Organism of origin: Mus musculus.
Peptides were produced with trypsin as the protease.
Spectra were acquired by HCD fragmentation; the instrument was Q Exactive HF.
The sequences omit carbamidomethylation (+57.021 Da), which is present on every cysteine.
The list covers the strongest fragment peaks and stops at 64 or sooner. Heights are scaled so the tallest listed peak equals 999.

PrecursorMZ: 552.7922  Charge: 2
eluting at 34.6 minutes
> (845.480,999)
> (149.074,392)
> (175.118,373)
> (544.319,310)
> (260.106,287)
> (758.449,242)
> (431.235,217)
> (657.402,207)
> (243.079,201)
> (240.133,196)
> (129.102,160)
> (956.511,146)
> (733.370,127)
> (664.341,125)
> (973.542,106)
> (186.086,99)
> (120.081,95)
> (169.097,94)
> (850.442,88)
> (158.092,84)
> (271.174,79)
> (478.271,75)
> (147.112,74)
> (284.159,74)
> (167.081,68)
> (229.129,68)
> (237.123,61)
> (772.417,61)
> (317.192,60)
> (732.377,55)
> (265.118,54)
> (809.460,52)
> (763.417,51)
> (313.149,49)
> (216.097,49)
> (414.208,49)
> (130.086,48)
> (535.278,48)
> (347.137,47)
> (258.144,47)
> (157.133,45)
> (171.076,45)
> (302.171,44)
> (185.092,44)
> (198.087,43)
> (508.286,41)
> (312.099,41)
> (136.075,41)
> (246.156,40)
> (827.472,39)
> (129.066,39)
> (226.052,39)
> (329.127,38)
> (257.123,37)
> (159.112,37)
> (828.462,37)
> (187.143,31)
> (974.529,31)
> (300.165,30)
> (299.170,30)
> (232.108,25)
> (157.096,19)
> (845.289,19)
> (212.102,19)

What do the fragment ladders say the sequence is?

The precursor ion (m/z 552.7922, charge 2+) has a neutral mass of 1103.570 Da.

For the y series, read from the C-terminus and start from water plus a proton (19.018):
y1 175.118: +156.100 = R
y2 246.156: +71.038 = A
y3 317.192: +71.036 = A
y4 431.235: +114.043 = N
y5 544.319: +113.084 = L/I
y6 657.402: +113.083 = L/I
y7 758.449: +101.047 = T
y8 845.480: +87.031 = S
y9 973.542: +128.062 = Q
From the final y ion to the whole peptide (MH+): 131.04 = M

b series from the N-terminal end, starting value H+ (1.007):
b2 260.106: +259.099 = possibly C(+57.02) + V, or M + Q (order not shown)
b3 347.137: +87.031 = S

MQSTLINAAR, calculated mass 1103.576 Da, is the peptide that was matched. The steps do not tell L from I, so the letters chosen there are not shown by the ladders.

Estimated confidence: 0.99
Interpreted peaks: 175.118 is y1, 246.156 is y2, 317.192 is y3, 431.235 is y4, 544.319 is y5, 657.402 is y6, 758.449 is y7, 845.480 is y8, 973.542 is y9, 260.106 is b2, 347.137 is b3, 158.092 is y1-NH3, 229.129 is y2-NH3, 300.165 is y3-NH3, 414.208 is y4-NH3, 827.472 is y8-H2O, 828.462 is y8-NH3, 956.511 is y9-NH3, 478.271 is y9-H2O++, 243.079 is b2-NH3, 329.127 is b3-H2O, 232.108 is a2, 186.086 is internal NA, 198.087 is internal QS-H2O, 216.097 is internal QS, 257.123 is internal NAA, 284.159 is internal STL-H2O, 299.170 is internal INA, 302.171 is internal STL